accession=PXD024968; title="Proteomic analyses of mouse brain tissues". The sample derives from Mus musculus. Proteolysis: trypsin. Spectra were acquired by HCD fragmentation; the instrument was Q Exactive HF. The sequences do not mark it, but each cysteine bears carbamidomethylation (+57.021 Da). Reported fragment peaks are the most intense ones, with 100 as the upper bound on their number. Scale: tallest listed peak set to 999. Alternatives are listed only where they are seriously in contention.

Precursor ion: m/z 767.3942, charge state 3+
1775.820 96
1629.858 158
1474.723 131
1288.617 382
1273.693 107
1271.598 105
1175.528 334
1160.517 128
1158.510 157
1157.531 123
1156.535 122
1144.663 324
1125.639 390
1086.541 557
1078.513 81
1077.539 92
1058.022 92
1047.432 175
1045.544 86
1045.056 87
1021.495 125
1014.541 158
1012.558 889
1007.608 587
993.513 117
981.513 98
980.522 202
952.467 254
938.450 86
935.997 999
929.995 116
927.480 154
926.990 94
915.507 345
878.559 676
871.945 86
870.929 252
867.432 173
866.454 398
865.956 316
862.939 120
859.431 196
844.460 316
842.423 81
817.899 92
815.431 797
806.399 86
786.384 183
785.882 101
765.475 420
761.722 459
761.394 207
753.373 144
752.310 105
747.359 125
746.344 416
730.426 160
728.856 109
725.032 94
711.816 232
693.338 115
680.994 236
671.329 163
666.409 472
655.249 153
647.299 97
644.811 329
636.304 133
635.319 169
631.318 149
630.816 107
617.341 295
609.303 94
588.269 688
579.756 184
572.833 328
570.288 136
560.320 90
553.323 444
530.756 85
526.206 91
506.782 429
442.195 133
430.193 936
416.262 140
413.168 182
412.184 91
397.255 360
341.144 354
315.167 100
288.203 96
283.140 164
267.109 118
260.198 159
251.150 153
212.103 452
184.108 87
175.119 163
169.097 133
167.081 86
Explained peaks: 260.20 y2+ +LK | 397.26 y3+ +H | 560.32 y4+ +Y | 617.34 y5+ +G | 730.43 y6+ +L | 844.46 y7+ +N | 915.51 y8+ +A | 1012.56 y9+ +P | 506.78 y9++ | 1125.64 y10+ +L | 936.00 y16++ | 993.51 y17++ +D | 1058.02 y18++ +E | 1086.54 y19++ +G | 315.17 b3+ +KGE | 430.19 b4+ +D | 530.76 b9++ | 1175.53 b10+ +D | 588.27 b10++ | 1288.62 b11+ +L | 644.81 b11++ | 693.34 b12++ +P | 728.86 b13++ +A | 785.88 b14++ +N | 842.42 b15++ +L | 870.93 b16++ +G | 952.47 b17++ +Y | 1077.54 b19++ +HL | 926.99 y16-H2O++ | 927.48 y16-NH3++ | 169.10 b2-NH3+ | 412.18 b4-H2O+ | 413.17 b4-NH3+ | 1157.53 b10-H2O+ | 1158.51 b10-NH3+ | 579.76 b10-NH3++ | 1271.60 b11-NH3+ | 636.30 b11-NH3++ | 761.39 parent-H2O+++ | 761.72 parent-NH3+++ | 251.15 internal HL | 283.14 internal PAN | 631.32 internal PFRTE | 746.34 internal PFRTED | 786.38 b14++ isotope
Ranked matches:
1. KGEDPFRTEDLPANLGYHLK (near certain, 99%)
PTMs: none; Theoretical neutral mass: 2299.1597 Da; Bonds covered: 15 of 19; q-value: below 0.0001; Protein's organism: Mus musculus; Precursor neutral mass: 2299.161 Da; Order taken from the database: P5-E9